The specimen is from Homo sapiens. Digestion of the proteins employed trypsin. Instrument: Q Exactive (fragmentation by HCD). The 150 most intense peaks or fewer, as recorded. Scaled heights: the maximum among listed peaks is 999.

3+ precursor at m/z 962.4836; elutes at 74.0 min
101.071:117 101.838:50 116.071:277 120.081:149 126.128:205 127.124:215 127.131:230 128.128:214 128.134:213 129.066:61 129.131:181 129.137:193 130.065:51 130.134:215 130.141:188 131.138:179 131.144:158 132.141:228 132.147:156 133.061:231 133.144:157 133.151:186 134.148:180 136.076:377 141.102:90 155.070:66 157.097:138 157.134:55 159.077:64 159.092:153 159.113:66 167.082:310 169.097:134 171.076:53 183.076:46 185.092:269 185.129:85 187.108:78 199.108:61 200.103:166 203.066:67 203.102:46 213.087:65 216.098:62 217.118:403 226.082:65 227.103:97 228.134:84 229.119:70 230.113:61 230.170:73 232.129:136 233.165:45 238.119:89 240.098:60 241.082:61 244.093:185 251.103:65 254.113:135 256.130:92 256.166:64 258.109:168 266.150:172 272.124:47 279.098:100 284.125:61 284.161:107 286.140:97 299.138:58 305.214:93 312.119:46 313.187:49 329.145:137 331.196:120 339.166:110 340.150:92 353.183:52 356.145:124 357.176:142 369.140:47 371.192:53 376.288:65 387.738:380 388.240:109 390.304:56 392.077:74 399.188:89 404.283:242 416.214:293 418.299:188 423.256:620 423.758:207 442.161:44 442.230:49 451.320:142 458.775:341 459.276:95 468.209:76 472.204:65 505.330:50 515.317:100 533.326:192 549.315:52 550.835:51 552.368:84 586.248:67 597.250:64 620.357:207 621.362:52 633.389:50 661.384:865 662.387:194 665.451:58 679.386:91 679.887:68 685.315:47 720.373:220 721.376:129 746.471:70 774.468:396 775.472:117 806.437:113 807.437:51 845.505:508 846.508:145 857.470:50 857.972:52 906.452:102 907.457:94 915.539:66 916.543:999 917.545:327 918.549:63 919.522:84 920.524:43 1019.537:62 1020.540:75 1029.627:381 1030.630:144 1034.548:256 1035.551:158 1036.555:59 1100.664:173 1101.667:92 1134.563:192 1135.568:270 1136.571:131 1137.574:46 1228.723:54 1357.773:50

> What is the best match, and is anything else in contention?
(tmtpro)-VEQIAAIAQELNELDYYDSPSVN (prob. 0.99)

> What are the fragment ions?
imm. Q = 101.07 | reporter ion = 126.13 | reporter ion = 127.12 | reporter ion = 127.13 | reporter ion = 128.13 | reporter ion = 128.13 | reporter ion = 129.13 | reporter ion = 129.14 | reporter ion = 130.13 | reporter ion = 130.14 | reporter ion = 131.14 | reporter ion = 131.14 | reporter ion = 132.14 | reporter ion = 132.15 | reporter ion = 133.14 | reporter ion = 133.15 | reporter ion = 134.15 | imm. Y = 136.08 | y2 = 232.13 | int SPS-H2O = 254.11 | int IAA = 256.17 | int PSV-H2O = 266.15 | int SPS = 272.12 | int PSV = 284.16 | whole tag = 305.21 | int QIA = 313.19 | int AQE = 329.15 | int ELN-H2O = 339.17 | int EQI-H2O = 353.18 | int ELN = 357.18 | int EQI = 371.19 | a1 = 376.29 | y4-NH3 = 399.19 | b1 = 404.28 | y4 = 416.21 | int DYY = 442.16 | int EQIA = 442.23 | int NELD = 472.20 | a2 = 505.33 | b2-H2O = 515.32 | b2 = 533.33 | a3 = 633.39 | b3 = 661.38 | b3 13C = 662.39 | a4 = 746.47 | b4 = 774.47 | b4 13C = 775.47 | b5 = 845.51 | b5 13C = 846.51 | b6 = 916.54 | b6 13C = 917.55 | b6 13C2 = 918.55 | b7 = 1029.63 | b7 13C = 1030.63 | b8 = 1100.66 | b8 13C = 1101.67 | b9 = 1228.72 | b10 = 1357.77

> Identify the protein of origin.
Alpha-actinin-1 (ACTN1, P12814), residues 451 to 473.

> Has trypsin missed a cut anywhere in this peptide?
None were missed.

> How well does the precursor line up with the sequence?
m/z (calc) = 962.4840; error = -0.5 ppm.